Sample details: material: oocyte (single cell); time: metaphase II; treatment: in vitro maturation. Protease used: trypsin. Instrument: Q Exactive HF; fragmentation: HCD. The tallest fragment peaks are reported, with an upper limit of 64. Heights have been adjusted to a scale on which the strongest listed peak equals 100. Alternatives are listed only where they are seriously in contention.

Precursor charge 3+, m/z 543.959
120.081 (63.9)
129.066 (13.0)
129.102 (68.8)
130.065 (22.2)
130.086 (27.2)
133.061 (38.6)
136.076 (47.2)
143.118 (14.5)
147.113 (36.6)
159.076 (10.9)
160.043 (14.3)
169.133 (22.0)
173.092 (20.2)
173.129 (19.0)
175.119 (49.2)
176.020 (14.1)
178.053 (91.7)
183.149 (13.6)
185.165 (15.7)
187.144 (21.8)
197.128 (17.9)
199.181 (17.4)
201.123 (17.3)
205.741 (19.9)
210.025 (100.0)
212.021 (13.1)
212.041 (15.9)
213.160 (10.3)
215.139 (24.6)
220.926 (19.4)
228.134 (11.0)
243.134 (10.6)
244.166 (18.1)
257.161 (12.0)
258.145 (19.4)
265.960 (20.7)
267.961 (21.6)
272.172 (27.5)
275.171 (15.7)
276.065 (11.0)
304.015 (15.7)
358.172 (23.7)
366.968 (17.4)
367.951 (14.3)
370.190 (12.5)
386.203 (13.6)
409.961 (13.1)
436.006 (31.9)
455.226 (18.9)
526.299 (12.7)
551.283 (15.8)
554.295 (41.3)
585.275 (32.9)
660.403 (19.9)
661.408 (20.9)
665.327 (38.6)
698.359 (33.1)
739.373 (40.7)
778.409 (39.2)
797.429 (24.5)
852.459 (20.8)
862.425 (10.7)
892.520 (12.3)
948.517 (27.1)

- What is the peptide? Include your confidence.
  - KGDGPVQGIINFEQK	0.99

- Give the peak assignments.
  imm. F 120.081
y1-H2O 129.102
y1-NH3 130.086
y1 147.113
y2-H2O 257.161
y2-NH3 258.145
y2 275.171
b4 358.172
b8^2 370.190
y3-H2O 386.203
b5 455.226
a6 526.299
y4 551.283
b6 554.295
y5 665.327
b8 739.373
y6 778.409
b9 852.459
y8 948.517

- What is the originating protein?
  Superoxide dismutase [Cu-Zn] (SOD1, P00441), residues 10 to 24.